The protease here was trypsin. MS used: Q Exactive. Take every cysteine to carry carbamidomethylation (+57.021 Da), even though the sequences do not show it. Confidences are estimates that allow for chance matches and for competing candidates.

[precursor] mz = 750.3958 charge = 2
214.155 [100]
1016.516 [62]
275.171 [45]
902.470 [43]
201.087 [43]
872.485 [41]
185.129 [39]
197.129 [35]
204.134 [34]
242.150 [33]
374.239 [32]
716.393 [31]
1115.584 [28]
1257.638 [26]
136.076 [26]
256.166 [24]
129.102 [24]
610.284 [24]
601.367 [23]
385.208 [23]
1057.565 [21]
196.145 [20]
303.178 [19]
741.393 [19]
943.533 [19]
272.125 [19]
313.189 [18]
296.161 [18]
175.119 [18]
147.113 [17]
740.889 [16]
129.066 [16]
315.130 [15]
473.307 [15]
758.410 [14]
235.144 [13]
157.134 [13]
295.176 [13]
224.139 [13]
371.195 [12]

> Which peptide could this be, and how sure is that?
IAAEVNGSVENIGAR, high

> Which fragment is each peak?
y1 +R 175.12 | y3 +GA 303.18 | y7 758.41 | y9 +GS 902.47 | y10 +N 1016.52 | y11 +V 1115.58 | b2 +IA 185.13 | b3 +A 256.17 | b4 +E 385.21 | y7-17^2 371.20 | a2 157.13 | prec-18^2 741.39 | int(AAE) 272.13
Apparently also in the isolation window: QIAENAGVDGAVVAGK (2+), giving y1 147.11 | y2 204.13 | b2 242.15 | y3 275.17 | b3 313.19 | y4 374.24 | y5 473.31 | y7 601.37 | y8 716.39 | y10 872.49 | y12 1057.57 | y14 1257.64